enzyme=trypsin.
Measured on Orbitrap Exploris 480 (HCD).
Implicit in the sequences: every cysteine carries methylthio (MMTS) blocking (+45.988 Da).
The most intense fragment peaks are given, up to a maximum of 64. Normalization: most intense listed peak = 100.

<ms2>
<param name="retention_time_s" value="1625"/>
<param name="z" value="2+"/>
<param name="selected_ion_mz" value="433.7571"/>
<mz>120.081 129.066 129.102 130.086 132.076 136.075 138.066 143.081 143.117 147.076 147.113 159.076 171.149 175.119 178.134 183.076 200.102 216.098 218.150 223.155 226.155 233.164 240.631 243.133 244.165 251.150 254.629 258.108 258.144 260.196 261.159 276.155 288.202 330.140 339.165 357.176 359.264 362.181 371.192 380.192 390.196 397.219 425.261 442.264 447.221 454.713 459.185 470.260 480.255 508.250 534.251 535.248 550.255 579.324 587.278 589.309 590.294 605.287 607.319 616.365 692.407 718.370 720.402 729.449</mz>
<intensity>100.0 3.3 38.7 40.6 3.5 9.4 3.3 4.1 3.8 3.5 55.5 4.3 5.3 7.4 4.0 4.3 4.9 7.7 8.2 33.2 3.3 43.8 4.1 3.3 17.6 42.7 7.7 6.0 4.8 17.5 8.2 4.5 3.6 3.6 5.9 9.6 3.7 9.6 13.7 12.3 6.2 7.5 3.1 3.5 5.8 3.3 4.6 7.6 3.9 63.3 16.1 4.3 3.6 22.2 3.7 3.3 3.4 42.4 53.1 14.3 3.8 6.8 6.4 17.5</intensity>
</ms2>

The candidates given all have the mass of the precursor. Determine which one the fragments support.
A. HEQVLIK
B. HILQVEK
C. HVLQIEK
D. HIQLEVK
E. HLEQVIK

E, which is HLEQVIK.

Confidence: 99%
Labelled peaks:
  129.102 y1-H2O
  130.086 y1-NH3
  147.113 y1
  223.155 a2
  243.133 internal LE
  244.165 y4++
  251.150 b2
  254.629 b4++
  258.108 internal EQ
  260.196 y2
  339.165 internal EQV-H2O
  357.176 internal EQV
  359.264 y3
  362.181 b3-H2O
  371.192 internal LEQ
  380.192 b3
  470.260 internal LEQV
  480.255 a4
  508.250 b4
  579.324 a5
  589.309 b5-H2O
  590.294 b5-NH3
  607.319 b5
  616.365 y5
  692.407 a6
  720.402 b6
  729.449 y6